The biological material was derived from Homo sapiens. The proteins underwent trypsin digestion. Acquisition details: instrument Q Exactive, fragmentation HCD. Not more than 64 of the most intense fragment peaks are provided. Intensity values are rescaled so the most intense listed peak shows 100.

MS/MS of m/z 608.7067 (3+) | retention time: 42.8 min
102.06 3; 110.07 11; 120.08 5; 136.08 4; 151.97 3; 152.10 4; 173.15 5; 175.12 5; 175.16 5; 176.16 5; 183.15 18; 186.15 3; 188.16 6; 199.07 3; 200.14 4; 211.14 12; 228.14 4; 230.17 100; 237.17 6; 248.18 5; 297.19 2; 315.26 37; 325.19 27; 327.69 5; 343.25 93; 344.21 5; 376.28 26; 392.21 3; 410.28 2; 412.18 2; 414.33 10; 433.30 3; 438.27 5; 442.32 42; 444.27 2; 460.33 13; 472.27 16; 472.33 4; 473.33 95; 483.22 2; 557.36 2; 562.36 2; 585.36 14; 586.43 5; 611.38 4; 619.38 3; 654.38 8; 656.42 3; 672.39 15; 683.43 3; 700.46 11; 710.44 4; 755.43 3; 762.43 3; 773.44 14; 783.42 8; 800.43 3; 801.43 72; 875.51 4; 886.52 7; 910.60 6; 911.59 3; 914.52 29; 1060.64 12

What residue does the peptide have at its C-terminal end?
Lysine (K).

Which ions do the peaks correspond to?
102.06  Imm-E
230.17  whole tag
237.17  y2++
325.19  int(PLN)
344.21  b1
376.28  y1
438.27  int(IPLN)
444.27  a2
472.27  b2
473.33  y2
557.36  a3
585.36  b3
611.38  y9-H2O++
654.38  b4-H2O
672.39  b4
683.43  y4-NH3
700.46  y4
773.44  a5
783.42  b5-H2O
801.43  b5
886.52  a6
910.60  y6
914.52  b6

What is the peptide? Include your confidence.
(+229.16)-NQLSEIPLNLPK(+229.16), 99%

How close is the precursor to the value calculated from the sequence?
Calculated m/z 608.7047 implies an error of +3.3 ppm.

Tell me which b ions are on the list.
b1, b2, b3, b4, b5 and b6.